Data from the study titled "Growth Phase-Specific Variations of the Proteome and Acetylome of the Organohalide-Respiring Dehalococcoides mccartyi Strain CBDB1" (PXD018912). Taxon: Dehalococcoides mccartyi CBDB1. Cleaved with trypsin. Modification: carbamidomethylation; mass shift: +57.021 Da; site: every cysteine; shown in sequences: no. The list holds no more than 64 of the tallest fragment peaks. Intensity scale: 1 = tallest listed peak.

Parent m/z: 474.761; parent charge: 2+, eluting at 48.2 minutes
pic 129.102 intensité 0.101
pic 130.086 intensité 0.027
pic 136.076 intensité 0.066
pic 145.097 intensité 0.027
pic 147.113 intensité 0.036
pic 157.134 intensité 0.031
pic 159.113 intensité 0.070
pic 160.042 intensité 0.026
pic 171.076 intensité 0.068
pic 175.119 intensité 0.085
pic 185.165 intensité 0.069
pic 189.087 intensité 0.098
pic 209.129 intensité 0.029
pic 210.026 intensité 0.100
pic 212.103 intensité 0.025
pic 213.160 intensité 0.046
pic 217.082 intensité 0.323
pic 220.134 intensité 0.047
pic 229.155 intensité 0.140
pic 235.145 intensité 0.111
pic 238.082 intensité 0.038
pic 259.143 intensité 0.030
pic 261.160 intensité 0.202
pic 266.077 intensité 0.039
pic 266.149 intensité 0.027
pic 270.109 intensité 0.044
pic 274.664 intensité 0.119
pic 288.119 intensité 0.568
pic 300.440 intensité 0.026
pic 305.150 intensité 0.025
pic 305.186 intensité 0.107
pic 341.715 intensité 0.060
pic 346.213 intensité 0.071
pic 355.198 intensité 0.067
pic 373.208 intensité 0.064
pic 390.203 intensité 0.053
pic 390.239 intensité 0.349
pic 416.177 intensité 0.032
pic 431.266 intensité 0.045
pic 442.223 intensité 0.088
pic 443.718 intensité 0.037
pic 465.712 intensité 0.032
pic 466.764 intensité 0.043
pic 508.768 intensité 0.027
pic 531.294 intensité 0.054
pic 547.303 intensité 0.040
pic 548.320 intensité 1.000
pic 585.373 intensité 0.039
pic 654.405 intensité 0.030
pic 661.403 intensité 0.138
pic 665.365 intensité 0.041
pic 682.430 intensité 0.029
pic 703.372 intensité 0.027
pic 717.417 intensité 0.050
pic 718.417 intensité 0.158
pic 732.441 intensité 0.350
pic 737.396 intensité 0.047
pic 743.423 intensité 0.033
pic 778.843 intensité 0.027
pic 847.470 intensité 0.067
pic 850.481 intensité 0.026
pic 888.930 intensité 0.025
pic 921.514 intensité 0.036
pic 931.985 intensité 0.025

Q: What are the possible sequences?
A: TDALPLYR (almost certain)

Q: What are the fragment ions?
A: 136.08 (immonium Y) | 175.12 (y(1)) | 189.09 (a(2)) | 217.08 (b(2)) | 266.15 (y(4)-NH3++) | 270.11 (b(3)-H2O) | 274.66 (y(4)++) | 288.12 (b(3)) | 531.29 (y(4)-NH3) | 548.32 (y(4)) | 661.40 (y(5)) | 732.44 (y(6)) | 847.47 (y(7))

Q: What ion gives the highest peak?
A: Ion: y(4). m/z: 548.320. Corresponds to the last 4 residues (PLYR), charge 1+.

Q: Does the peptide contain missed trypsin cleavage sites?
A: No site was missed.

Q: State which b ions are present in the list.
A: b2 and b3.